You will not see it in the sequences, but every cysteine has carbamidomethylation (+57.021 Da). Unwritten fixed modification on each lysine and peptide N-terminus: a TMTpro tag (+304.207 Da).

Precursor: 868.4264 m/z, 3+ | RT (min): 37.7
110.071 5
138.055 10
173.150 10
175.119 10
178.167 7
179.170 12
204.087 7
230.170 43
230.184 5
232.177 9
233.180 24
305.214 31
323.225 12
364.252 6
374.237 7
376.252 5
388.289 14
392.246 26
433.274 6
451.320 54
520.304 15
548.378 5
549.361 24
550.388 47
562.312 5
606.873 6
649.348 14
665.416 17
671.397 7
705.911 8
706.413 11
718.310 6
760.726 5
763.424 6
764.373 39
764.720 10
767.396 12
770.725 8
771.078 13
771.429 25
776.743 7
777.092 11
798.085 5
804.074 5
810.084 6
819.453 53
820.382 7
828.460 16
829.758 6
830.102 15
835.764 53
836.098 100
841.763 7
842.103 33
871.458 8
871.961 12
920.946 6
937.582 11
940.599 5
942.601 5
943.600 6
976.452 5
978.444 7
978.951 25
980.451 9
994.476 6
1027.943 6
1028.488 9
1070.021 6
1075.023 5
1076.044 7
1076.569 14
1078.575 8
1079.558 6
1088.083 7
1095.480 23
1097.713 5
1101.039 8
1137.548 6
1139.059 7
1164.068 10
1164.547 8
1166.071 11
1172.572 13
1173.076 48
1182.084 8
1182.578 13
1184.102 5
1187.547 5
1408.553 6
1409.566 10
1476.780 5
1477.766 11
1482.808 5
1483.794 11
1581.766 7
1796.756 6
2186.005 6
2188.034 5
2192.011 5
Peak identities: {"y1 +K": 451.320, "y2 +V": 550.388, "y3 +D": 665.416, "y4 +K": 1097.713, "y4(2+)": 549.361, "y5(2+) +D": 606.873, "y6(2+) +E": 671.397, "b1 +S": 392.246, "b2 +Q": 520.304, "b3 +E": 649.348, "b4 +D": 764.373, "b6 +SE": 980.451, "b7 +D": 1095.480, "y7-98(2+)": 705.911, "y8-98(2+)": 763.424, "y10-98(2+)": 871.458, "b11-98(2+)": 920.946, "b12-98(2+)": 978.444, "a1": 364.252, "parent-98(3+)": 835.764, "tag ion": 305.214, "y7-98(2+) M+1": 706.413, "parent-98(3+) M+1": 836.098, "y10-98(2+) M+1": 871.961}
Proposed peptide: SQEDSEDS(ph)EDKDVK - 99%
Molecular formula: C86[13C]21H175N20[15N]6O45P
Theoretical neutral mass: 2602.2469 Da
Precursor error: +4.0 ppm
Bond coverage: 12 of 13
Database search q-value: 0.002
Source protein: Nuclear ubiquitous casein and cyclin-dependent kinase substrate 1 (NUCKS1, Q9H1E3)
Protein's organism: Homo sapiens
Neutral mass: 2602.257 Da
Specificity: one end was not made by the enzyme
Order taken from the database: S5-E6

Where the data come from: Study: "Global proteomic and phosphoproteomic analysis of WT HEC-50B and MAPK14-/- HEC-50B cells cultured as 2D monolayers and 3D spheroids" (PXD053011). The sample was prepared from Homo sapiens. The study asks how 3D spheroid culture, which mimics malignant peritoneal effusion, changes the proteome and phosphoproteome of high grade endometrial carcinoma cells, and whether the kinase MAPK14 (p38a) is needed for these changes. Wild type and MAPK14 knockout HEC-50B cells were grown as 2D monolayers or 3D spheroids for 12 days in biological triplicate, then TMTpro 16plex labelled and pooled. These runs are the phosphopeptide-enriched fractions of the pooled plex. Conditions of this sample: strain: HEC-50B; material: cells; time: 12 days culture; extract: phosphopeptides (Fe-NTA enrichment); mixed conditions: wild type and MAPK14 knockout, 2D monolayer and 3D spheroid; fraction: 1. Proteins were digested with trypsin. The mass spectrometer used was Orbitrap Exploris 480, with HCD as the fragmentation method.